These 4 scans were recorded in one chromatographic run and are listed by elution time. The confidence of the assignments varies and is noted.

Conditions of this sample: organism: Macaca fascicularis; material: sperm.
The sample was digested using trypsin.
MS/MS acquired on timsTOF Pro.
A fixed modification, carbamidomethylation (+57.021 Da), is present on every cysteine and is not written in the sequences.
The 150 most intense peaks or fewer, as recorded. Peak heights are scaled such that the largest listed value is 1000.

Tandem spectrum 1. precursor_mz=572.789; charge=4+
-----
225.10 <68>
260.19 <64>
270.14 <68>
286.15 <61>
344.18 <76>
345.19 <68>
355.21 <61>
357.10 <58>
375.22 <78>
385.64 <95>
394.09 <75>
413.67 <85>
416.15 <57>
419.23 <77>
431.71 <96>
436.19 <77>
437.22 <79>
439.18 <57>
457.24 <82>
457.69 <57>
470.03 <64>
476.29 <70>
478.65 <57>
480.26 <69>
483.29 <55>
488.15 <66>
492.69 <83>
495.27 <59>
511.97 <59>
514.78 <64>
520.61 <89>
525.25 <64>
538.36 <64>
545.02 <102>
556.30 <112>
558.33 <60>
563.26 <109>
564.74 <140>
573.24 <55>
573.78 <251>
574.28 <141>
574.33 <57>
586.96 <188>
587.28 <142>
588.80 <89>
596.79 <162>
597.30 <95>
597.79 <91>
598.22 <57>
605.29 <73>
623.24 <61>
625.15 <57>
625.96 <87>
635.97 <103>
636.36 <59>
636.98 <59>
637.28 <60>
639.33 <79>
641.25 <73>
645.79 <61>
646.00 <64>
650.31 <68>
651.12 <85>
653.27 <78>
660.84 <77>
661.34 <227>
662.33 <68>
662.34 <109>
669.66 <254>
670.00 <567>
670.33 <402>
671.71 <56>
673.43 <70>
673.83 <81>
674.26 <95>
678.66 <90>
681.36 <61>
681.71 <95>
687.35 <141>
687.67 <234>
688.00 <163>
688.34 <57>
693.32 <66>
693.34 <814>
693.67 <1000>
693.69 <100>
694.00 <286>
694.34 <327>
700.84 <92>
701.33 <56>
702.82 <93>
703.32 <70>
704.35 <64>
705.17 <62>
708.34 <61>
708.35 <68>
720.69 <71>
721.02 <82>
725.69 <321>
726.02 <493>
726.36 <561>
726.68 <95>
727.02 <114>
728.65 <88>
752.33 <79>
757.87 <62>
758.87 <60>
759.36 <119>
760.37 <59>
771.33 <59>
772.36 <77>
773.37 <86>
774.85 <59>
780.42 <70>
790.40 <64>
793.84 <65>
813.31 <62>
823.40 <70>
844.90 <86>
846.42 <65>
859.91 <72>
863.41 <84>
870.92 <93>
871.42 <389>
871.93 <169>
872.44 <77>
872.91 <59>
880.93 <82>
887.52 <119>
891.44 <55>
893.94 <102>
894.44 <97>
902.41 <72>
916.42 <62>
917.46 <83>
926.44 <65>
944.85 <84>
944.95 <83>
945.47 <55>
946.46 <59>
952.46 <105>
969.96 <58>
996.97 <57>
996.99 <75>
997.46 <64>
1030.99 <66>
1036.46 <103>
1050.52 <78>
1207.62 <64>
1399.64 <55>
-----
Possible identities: no peptide assigned
Precursor neutral mass: 2287.127 Da

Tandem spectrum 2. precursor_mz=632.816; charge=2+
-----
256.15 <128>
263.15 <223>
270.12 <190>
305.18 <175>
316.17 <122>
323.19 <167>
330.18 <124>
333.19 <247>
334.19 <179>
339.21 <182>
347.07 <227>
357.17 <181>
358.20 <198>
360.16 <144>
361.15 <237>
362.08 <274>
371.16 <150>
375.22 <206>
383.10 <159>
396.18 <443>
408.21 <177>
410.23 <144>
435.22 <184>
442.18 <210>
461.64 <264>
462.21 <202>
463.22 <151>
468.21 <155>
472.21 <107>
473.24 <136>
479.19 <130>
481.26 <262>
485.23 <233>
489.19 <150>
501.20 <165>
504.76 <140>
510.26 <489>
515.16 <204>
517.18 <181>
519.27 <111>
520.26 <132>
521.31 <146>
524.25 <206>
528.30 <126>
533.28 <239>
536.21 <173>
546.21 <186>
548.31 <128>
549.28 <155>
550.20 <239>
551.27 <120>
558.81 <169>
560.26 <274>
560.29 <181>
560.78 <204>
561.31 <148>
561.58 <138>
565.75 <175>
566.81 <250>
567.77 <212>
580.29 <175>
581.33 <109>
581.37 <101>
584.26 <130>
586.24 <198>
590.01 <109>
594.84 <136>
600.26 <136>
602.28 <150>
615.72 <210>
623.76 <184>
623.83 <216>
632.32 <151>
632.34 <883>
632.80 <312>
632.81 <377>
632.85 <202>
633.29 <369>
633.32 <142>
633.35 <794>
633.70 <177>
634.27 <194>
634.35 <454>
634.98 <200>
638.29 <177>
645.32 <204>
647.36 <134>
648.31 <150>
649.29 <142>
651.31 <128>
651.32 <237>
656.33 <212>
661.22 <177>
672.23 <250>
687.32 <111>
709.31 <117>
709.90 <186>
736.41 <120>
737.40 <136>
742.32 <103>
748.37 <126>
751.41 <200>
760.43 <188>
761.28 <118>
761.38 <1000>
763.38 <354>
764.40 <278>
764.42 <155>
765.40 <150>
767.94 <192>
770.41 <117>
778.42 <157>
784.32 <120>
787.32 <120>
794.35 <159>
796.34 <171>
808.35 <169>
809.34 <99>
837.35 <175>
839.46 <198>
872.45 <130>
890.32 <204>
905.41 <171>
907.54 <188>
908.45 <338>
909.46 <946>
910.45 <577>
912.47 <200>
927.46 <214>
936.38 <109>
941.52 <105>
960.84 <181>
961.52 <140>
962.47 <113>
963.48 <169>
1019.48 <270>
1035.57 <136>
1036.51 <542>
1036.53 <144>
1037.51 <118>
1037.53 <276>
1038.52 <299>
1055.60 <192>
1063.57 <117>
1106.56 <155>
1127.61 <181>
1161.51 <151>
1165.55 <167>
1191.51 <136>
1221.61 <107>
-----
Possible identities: {"VEQFELWASR": "likely, 75%", "another sequence or form": "long shot, 25%"}
Precursor neutral mass: 1263.617 Da
Assignments:
m/z 333.19: y3
m/z 357.17: b3
m/z 510.26: y8-NH3 2+
m/z 519.27: y4
m/z 632.81: precursor 2+
m/z 633.32: precursor 2+ M+1
m/z 761.38: y6
m/z 908.45: y7
m/z 1019.48: y8-NH3
m/z 1036.53: y8
m/z 1165.55: y9

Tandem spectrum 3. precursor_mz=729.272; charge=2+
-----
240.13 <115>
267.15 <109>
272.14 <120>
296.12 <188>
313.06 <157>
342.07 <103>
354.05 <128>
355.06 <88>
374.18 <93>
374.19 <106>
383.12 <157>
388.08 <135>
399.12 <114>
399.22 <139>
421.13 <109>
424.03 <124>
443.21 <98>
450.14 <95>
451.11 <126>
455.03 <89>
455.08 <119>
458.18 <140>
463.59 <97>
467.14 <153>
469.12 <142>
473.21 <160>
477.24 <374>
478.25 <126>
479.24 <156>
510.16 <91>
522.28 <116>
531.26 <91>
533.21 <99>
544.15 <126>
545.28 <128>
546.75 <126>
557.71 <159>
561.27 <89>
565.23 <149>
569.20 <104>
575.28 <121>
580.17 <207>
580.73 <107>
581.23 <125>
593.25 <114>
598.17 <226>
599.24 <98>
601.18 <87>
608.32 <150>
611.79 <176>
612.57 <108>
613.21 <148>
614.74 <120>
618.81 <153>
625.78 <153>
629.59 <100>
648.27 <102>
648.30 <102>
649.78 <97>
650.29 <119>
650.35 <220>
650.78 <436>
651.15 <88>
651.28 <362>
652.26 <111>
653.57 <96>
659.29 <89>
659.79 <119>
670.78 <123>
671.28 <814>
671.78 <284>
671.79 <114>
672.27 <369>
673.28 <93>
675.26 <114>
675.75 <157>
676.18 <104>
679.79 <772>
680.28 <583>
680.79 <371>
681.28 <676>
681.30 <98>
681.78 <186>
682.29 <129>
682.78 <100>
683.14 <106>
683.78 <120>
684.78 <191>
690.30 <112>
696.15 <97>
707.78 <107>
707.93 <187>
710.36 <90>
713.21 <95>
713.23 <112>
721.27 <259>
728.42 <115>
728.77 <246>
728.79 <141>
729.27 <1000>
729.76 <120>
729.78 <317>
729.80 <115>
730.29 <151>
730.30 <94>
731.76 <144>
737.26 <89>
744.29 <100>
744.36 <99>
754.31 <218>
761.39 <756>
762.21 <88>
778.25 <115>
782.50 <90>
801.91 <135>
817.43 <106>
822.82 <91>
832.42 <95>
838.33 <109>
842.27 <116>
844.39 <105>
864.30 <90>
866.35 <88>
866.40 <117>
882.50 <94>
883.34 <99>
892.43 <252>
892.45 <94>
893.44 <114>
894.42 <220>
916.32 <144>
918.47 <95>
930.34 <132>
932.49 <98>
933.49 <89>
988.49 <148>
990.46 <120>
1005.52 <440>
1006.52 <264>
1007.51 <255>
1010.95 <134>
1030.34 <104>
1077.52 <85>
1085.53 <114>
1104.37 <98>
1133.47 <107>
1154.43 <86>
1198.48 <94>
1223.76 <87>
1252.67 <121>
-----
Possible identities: not identified
Precursor neutral mass: 1456.529 Da

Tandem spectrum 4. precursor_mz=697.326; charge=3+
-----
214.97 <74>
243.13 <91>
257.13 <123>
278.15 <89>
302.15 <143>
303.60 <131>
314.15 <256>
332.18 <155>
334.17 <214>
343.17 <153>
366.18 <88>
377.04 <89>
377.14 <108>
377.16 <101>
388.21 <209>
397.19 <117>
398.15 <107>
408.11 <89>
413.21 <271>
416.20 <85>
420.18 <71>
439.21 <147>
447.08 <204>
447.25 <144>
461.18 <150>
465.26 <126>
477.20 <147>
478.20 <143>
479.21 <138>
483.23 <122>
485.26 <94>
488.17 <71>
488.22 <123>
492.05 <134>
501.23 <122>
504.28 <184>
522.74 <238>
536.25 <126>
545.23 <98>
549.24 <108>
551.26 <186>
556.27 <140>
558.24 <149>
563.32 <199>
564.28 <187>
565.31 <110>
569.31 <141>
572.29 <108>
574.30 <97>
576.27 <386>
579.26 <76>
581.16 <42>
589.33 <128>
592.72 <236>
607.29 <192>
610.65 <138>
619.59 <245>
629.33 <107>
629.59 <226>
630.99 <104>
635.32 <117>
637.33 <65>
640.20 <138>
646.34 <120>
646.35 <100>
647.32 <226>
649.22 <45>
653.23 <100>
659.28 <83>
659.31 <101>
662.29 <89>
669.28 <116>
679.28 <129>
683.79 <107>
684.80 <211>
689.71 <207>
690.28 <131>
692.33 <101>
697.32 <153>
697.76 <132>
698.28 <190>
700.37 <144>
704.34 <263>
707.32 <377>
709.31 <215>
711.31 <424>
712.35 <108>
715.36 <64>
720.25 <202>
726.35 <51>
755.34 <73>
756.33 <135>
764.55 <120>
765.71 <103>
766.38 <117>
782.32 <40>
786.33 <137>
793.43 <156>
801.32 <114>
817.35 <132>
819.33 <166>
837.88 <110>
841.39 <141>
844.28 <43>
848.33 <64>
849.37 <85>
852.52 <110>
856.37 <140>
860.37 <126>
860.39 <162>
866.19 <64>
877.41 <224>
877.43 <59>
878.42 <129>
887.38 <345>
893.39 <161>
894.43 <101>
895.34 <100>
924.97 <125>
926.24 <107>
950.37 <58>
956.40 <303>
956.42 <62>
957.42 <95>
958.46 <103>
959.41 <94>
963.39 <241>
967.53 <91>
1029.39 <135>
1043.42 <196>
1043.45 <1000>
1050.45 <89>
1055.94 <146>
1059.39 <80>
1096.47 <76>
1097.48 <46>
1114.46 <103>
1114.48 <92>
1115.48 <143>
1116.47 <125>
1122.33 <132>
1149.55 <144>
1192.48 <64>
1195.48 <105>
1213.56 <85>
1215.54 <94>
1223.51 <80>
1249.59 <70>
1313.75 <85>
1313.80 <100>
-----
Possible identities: {"GLMVYANQVASDMM[Oxidation]VSVMK": "toss-up, 55%", "GLMVYANQVASDM[Oxidation]MVSVMK": "long shot, 30%", "another sequence or form": "long shot, 15%"}
The doubt is over which residue is modified.
Precursor neutral mass: 2088.956 Da
Assignments for the first candidate:
m/z 278.15: y2
m/z 302.15: b3
m/z 549.24: y10-NH3 2+
m/z 563.32: y5
m/z 564.28: b5
m/z 607.29: y11 2+
m/z 635.32: b6
m/z 646.35: y6-CH4SO
m/z 692.33: y6-H2O
m/z 755.34: y14-NH3 2+
m/z 841.39: y7
m/z 860.39: b8-NH3
m/z 877.41: b8
m/z 956.42: y8
m/z 958.46: b9-H2O
m/z 1043.45: y9
m/z 1096.47: y10-H2O
m/z 1114.48: y10
m/z 1149.55: y11-CH4SO
m/z 1213.56: y11
m/z 1249.59: b12